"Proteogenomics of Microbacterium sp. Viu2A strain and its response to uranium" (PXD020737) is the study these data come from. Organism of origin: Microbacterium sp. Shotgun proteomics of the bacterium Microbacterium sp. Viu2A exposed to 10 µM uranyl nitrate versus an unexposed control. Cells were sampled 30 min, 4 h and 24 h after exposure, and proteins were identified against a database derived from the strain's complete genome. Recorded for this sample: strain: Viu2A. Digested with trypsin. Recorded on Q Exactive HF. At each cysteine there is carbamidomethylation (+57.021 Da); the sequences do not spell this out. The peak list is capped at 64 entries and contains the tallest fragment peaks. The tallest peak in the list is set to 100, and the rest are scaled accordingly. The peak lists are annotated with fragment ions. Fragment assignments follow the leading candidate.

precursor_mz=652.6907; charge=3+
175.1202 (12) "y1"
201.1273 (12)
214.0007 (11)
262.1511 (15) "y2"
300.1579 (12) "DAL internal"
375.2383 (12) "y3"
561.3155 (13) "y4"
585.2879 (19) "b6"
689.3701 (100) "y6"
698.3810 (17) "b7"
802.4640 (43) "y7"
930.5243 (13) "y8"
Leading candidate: LGDDALILSQQLGAWISR
Match confidence: secure
Competing matches: none
Precursor error: +1.4 ppm
Share of listed intensity explained: 92%
Bonds covered: 9 of 17